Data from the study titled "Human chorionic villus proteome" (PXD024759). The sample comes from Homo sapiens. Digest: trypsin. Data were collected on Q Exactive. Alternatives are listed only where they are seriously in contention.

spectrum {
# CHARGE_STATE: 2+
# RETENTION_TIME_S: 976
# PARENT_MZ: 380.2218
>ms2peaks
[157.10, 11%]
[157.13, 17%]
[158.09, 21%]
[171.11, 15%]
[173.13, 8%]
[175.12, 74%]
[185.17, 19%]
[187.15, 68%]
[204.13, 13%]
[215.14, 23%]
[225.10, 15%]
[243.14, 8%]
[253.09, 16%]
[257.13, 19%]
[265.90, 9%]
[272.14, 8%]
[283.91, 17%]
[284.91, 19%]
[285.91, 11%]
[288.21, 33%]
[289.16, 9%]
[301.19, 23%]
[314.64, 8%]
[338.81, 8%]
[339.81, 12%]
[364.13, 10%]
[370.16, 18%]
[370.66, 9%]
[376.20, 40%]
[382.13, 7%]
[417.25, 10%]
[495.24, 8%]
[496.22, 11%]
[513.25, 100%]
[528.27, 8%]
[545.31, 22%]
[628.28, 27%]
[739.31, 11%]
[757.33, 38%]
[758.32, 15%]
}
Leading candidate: TLPSSVR
Estimated confidence: 45%
Competing matches: TLGALER [15%]
The evidence is split between these peptides.
Measured neutral mass: 758.429 Da
Fragment matches (top candidate): 158.09 [y1-NH3] | 175.12 [y1] | 187.15 [a2] | 215.14 [b2] | 528.27 [y5-NH3] | 545.31 [y5]